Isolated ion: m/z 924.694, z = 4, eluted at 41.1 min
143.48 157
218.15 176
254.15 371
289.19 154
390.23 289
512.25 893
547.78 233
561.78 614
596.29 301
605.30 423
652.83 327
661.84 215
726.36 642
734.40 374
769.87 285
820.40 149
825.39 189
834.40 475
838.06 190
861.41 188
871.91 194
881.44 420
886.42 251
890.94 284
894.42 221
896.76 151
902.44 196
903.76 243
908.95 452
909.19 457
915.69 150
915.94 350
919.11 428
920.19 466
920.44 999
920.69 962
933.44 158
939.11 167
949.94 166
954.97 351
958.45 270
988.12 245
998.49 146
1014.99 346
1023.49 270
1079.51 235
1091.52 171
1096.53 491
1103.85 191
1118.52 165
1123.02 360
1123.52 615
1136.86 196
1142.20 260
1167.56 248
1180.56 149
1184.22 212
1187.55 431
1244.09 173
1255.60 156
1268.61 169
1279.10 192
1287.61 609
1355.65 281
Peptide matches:
#1 GTIANDKGEHVSIESEIQSC(cam)K(cam)STASQM(ox)SSGITAAK (confidence 0.90)
Chemical formula: C149H251N45O60S2
Calculated mass: 3694.7414 Da
Backbone bonds with an ion: 22 of 34
From protein: Mitotic chromosome and X-chromosome-associated protein mix-1 (mix-1, Q09591)
Organism: Caenorhabditis elegans
Residues whose order the peaks leave open: G1-I3, N5-E9, C20-K21, S25-Q26, S28-I31, A34-K35
Peak annotations: 218.15 is y2 | 254.15 is b3-H2O | 289.19 is y3 | 390.23 is y4 | 512.25 is b10^2 | 561.78 is b11^2 | 596.29 is b12-H2O^2 | 605.30 is b12^2 | 652.83 is b13-H2O^2 | 661.84 is b13^2 | 726.36 is b14^2 | 734.40 is y8 | 769.87 is b15^2 | 825.39 is b16-H2O^2 | 834.40 is b16^2 | 881.44 is y9 | 886.42 is b9 | 890.94 is b17^2 | 894.42 is y17^2 | 920.19 is prec-H2O^4 | 920.44 is prec-NH3^4 | 920.69 is prec-NH3^4 iso1 | 939.11 is b26^3 | 949.94 is y18-NH3^2 | 954.97 is b18^2 | 958.45 is y18^2 | 988.12 is b27^3 | 998.49 is b19^2 | 1014.99 is y19^2 | 1023.49 is b10 | 1079.51 is y20^2 | 1096.53 is y11 | 1118.52 is y31^3 | 1123.02 is y21^2 | 1123.52 is y21^2 iso1 | 1142.20 is y32^3 | 1167.56 is y12 | 1187.55 is y22^2 | 1244.09 is y23^2 | 1255.60 is y24-CH4SO^2 | 1268.61 is y13 | 1279.10 is y24-NH3^2 | 1287.61 is y24^2 | 1355.65 is y14

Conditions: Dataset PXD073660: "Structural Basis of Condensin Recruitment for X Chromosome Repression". The analysed material came from Caenorhabditis elegans. The sample: treatment: BS3 cross-linking; dose: 0.5 mM BS3; extract: in-gel trypsin digest of cross-linked bands. The protease here was trypsin. Measured on Orbitrap Ascend.